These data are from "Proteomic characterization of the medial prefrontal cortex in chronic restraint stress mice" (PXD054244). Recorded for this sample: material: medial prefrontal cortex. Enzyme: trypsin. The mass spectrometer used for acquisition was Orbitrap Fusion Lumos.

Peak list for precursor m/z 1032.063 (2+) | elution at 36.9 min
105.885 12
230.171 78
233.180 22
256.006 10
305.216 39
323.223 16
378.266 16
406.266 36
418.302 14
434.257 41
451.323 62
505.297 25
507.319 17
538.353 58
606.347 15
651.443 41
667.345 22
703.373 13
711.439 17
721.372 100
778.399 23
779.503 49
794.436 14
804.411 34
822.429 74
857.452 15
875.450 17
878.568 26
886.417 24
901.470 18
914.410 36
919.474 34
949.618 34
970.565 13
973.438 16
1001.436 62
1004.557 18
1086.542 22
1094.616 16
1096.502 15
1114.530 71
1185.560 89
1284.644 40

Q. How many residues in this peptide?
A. 13 amino acid residues.

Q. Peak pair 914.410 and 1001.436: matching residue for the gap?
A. Delta = 87.026; match: serine (S) (residue mass 87.032).

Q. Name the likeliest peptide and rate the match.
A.
1. (+304.21)-TTC(+57.02)SC(+57.02)SLAVQLSK(+304.21) | confident

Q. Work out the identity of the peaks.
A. 451.32 -> y1, 538.35 -> y2, 651.44 -> y3, 779.50 -> y4, 878.57 -> y5, 949.62 -> y6, 406.27 -> b1, 507.32 -> b2, 667.35 -> b3, 914.41 -> b5, 1001.44 -> b6, 1114.53 -> b7, 1185.56 -> b8, 1284.64 -> b9, 1096.50 -> b7-H2O, 378.27 -> a1, 886.42 -> a5, 305.22 -> whole tag

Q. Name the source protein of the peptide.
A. ATPase GET3 (Get3, O54984), residues 51 to 63.